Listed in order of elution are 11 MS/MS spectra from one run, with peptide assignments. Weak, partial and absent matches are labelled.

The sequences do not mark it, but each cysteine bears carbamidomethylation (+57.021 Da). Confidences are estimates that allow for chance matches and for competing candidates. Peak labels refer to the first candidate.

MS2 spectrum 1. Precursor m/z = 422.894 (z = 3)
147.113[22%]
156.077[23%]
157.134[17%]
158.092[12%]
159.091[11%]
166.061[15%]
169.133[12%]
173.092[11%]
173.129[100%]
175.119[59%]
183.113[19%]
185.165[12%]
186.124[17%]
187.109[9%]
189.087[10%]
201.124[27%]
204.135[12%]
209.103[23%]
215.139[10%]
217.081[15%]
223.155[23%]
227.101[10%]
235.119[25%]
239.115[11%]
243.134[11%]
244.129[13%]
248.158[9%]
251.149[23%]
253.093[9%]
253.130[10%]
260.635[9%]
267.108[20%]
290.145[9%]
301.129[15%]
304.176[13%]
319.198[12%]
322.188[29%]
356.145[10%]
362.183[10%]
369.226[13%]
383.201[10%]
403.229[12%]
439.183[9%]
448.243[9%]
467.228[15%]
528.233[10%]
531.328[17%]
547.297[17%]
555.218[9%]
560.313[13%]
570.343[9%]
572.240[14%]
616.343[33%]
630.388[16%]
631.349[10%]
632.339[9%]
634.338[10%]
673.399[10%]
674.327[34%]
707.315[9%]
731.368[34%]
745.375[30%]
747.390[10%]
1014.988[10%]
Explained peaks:
147.113  y1 +K
319.198  y3 +TA
448.243  y4 +E
674.327  y6 +PE
745.375  y7 +A
201.124  b2 +SL
183.113  b2-H2O
173.129  a2
322.188  internal ALH
356.145  internal PEE
528.233  internal PEETA
Plausible peptides:
* SLALHAPEETAK	0.80
* something unlisted	0.20

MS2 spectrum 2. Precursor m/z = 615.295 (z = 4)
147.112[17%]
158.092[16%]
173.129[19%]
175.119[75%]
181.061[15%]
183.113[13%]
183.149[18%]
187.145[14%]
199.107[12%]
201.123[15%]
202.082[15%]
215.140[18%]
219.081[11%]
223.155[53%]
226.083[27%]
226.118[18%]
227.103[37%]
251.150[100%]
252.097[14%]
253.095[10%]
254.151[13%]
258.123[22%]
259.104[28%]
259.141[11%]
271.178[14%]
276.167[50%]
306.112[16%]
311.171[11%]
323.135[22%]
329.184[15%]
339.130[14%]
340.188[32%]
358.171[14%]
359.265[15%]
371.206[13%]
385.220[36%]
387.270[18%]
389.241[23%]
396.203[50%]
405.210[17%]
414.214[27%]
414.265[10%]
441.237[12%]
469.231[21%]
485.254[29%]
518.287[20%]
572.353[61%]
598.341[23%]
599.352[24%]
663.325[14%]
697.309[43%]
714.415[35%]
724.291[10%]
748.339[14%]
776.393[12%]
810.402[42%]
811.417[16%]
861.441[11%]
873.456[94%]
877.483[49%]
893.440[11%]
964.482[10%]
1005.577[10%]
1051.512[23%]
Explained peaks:
175.119  y1 +R
276.167  y2 +T
405.210  y3 +E
714.415  y6 +VPL
877.483  y7 +Y
1005.577  y8 +K
158.092  y1-NH3
259.141  y2-NH3
226.083  b2-H2O
Plausible peptides:
* ENASGVHDDEAVDNKYVPLETR	0.90
Mods: none; Elemental formula: C103H160N30O40; Explained intensity: 18%; Order not shown by the fragments: E1-N14, V17-L19

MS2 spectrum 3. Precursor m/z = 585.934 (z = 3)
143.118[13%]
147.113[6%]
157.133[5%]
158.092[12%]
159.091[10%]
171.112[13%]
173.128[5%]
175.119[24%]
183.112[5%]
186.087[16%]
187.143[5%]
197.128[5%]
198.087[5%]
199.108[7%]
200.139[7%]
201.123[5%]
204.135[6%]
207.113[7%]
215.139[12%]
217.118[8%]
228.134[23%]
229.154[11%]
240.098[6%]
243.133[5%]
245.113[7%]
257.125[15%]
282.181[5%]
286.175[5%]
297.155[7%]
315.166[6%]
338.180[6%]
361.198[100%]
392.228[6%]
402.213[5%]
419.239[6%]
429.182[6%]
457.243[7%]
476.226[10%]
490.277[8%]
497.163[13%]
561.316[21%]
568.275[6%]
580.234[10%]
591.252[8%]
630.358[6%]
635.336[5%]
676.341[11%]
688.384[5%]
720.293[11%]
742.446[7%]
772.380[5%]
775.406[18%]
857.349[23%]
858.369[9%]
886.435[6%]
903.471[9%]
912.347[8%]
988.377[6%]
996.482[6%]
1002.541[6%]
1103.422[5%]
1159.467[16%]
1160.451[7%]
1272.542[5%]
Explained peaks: no ion series assigned
Plausible peptides: not identified

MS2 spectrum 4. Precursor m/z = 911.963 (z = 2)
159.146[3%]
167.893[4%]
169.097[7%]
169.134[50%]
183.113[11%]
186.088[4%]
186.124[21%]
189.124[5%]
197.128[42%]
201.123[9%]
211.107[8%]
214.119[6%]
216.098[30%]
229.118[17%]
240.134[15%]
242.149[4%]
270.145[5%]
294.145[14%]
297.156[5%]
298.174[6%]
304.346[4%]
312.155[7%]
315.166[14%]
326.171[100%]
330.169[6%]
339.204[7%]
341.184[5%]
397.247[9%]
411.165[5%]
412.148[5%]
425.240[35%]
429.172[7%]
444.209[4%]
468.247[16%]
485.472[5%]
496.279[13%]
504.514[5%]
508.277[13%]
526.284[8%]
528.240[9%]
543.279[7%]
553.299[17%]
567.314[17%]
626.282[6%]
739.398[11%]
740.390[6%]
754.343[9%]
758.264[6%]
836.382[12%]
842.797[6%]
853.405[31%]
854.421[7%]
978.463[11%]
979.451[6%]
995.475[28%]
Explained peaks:
189.124  y2 +VA
240.134  b3 +AAP
339.204  b4 +V
468.247  b5 +E
567.314  b6 +V
995.475  b10
978.463  b10-NH3
Plausible peptides:
* AAPVEVQNGEPVEVTNVA	0.90
Mods: none; Elemental formula: C78H127N21O29; Explained intensity: 14%; Order not shown by the fragments: A1-P3, Q7-E10, P11-N16, V17-A18

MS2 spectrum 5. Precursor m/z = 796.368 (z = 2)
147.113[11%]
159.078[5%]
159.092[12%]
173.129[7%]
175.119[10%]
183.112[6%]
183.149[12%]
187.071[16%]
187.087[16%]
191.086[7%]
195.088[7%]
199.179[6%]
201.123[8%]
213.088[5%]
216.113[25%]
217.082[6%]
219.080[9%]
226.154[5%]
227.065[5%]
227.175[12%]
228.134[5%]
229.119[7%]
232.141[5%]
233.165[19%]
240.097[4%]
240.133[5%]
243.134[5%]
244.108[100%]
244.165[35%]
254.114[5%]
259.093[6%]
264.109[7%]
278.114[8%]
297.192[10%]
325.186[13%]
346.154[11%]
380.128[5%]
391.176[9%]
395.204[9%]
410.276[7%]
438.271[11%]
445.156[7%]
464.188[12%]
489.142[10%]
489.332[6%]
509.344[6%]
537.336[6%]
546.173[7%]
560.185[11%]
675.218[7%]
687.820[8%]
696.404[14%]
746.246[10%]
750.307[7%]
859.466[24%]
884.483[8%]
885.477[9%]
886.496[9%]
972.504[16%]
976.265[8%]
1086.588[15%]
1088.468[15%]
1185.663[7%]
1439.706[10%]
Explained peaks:
147.113  y1 +K
244.165  y2 +P
1088.468  y10
244.108  b2 +GW
391.176  b3 +F
226.154  y2-H2O
216.113  a2
445.156  internal DEEA
489.142  internal EDDE
159.092  imm. W
Plausible peptides:
* GWFIGEDDEEAVPK	0.75
* something unlisted	0.25

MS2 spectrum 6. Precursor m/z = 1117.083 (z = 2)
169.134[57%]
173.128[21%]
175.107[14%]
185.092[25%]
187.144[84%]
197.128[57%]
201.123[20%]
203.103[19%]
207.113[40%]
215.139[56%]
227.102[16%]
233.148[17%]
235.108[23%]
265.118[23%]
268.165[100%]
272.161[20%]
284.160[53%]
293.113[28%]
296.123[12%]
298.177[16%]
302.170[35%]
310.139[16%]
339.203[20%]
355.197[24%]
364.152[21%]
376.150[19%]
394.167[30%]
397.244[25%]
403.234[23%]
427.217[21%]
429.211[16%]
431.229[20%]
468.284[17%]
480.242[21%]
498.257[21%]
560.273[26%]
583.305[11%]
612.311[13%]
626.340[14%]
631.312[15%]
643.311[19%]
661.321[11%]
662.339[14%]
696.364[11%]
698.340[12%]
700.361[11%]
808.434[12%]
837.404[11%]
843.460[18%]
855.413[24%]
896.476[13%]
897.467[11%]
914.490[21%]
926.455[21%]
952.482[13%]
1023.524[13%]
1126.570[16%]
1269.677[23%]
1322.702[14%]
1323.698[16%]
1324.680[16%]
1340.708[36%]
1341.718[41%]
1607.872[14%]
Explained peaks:
233.148  y2 +TI
215.139  b2 +TI
302.170  b3 +S
843.460  b8
1269.677  b12
1340.708  b13 +A
1607.872  b16 +PVA
197.128  b2-H2O
284.160  b3-H2O
397.244  b4-H2O
468.284  b5-H2O
583.305  b6-H2O
698.340  b7-NH3
626.340  b12-H2O 2+
1322.702  b13-H2O
1323.698  b13-NH3
662.339  b13-NH3 2+
187.144  a2
268.165  internal VAP
272.161  internal SIA
339.203  internal APVA
355.197  internal KPE
364.152  internal AYE
427.217  internal PETV
429.211  internal ADNK
431.229  internal PVAY
498.257  internal PETVA
560.273  internal PVAYE
661.321  internal PVAYET
1341.718  b13 iso1
Plausible peptides:
* TISIADNKPETVAPVAYETTI	0.90
Mods: none; Elemental formula: C99H161N23O35; Explained intensity: 56%; Order not shown by the fragments: T1-I2, I4-K8, P9-V12, P14-A16, Y17-T19, T20-I21

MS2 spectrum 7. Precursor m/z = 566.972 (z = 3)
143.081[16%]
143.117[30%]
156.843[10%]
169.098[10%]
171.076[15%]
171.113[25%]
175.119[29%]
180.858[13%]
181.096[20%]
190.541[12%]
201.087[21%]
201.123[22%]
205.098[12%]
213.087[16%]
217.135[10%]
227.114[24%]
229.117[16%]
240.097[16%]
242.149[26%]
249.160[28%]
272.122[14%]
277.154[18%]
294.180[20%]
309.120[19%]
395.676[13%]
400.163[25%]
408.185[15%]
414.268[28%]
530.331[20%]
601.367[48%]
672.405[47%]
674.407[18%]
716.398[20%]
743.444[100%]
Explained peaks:
175.119  y1 +R
530.331  y4 +ELL
601.367  y5 +A
672.405  y6 +A
743.444  y7 +A
240.097  b2-H2O
242.149  internal VAA
272.122  internal AAE
Plausible peptides:
* EQSVAAAEAVAAAELLR	0.90
Mods: none; Elemental formula: C72H123N21O26; Explained intensity: 38%; Order not shown by the fragments: E1-V10, E14-L16

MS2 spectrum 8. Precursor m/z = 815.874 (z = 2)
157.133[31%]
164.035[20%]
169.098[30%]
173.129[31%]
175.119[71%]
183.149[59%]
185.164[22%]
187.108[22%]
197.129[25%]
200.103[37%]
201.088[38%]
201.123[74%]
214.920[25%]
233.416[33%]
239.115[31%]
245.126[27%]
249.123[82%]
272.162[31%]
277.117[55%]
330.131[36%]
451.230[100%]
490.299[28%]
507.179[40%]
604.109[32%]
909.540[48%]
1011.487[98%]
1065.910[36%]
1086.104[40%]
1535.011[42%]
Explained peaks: no ion series assigned
Plausible peptides: no reliable match

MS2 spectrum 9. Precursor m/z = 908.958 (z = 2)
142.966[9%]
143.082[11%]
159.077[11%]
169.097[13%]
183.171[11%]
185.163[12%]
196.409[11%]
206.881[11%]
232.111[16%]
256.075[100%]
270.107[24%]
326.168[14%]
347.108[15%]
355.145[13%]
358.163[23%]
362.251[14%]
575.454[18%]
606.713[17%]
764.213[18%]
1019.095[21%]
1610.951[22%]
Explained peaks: no ion series assigned
Plausible peptides: no reliable match

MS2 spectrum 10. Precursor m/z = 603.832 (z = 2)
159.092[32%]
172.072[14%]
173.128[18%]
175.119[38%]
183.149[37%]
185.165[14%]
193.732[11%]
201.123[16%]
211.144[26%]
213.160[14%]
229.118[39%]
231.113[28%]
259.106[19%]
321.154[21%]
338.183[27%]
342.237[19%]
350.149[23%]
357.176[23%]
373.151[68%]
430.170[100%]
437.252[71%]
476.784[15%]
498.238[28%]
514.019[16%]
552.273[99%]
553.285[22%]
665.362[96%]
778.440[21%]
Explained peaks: no ion series assigned
Plausible peptides: unassigned

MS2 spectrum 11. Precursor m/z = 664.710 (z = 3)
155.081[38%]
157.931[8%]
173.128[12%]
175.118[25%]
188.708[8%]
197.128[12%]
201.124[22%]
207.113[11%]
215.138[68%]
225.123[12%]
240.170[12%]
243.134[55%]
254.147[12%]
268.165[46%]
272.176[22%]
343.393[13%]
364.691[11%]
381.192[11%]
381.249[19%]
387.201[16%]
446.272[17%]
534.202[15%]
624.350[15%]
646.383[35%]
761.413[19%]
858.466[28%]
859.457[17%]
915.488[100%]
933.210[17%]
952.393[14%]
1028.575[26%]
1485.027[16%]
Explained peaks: no ion series assigned
Plausible peptides: no confident match

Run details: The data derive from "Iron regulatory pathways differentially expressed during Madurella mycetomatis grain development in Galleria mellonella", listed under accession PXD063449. The sample comes from Madurella mycetomatis. Madurella mycetomatis grain formation was studied in a Galleria mellonella larval infection model by transcriptomics. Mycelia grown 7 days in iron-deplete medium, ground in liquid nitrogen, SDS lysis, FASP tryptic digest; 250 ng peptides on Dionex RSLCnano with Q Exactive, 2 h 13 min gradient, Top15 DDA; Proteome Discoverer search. Sample conditions: strain: MM55; material: mycelia; treatment: iron limitation; time: 7 days; medium: iron-deplete yeast nitrogen base with glucose and glutamine, pH 6.5; extract: SDS lysate, FASP tryptic digest. The proteins were cleaved with trypsin. MS instrument: Q Exactive | fragmentation: HCD.